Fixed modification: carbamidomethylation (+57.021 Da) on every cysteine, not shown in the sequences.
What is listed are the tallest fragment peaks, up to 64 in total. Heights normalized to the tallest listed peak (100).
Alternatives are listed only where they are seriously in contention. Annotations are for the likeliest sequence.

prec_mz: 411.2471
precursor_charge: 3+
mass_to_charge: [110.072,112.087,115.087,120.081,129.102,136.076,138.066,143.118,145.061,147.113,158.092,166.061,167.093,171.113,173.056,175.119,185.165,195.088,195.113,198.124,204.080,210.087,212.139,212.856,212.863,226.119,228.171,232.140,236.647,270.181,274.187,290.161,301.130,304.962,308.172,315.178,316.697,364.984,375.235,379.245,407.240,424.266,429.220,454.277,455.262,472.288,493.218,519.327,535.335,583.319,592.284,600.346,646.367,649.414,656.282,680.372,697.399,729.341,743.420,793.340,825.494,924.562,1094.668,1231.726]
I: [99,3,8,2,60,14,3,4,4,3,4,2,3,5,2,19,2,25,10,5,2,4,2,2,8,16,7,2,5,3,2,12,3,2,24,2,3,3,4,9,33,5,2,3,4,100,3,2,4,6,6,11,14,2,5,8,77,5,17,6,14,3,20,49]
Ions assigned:
  175.119 y1
  274.187 y2
  375.235 y3
  472.288 y4
  236.647 y4++
  600.346 y5
  697.399 y6
  825.494 y7
  924.562 y8
  519.327 y9++
  1094.668 y10
  195.088 b2
  308.172 b3
  407.240 b4
  535.335 b5
  316.697 b6++
  158.092 y1-NH3
  454.277 y4-H2O
  455.262 y4-NH3
  583.319 y5-NH3
  680.372 y6-NH3
  290.161 b3-H2O
  743.420 b7-NH3
  167.093 a2
  379.245 a4
  1231.726 parent
  143.118 internal GL-CO
  171.113 internal GL
  198.124 internal PQ-CO
  226.119 internal PQ
  228.171 internal VK
  270.181 internal GLV
  110.072 immonium H
  112.087 immonium R-NH3
Likeliest peptide: HGLVKPQPTVR - 99%
Monoisotopic mass: 1230.7197 Da; Precursor mass error: -0.2 ppm; Intensity explained: 76%; Observed mass: 1230.719 Da

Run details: Source species: Nicotiana benthamiana. The sample: material: leaf; extract: streptavidin-enriched biotinylated proteins; treatment: biotin labelling; method: Q Exactive HF, top7; pooled peak list. Digestion: trypsin. Processing: isotope clusters collapsed and converted to charge 1; other peaks left as measured.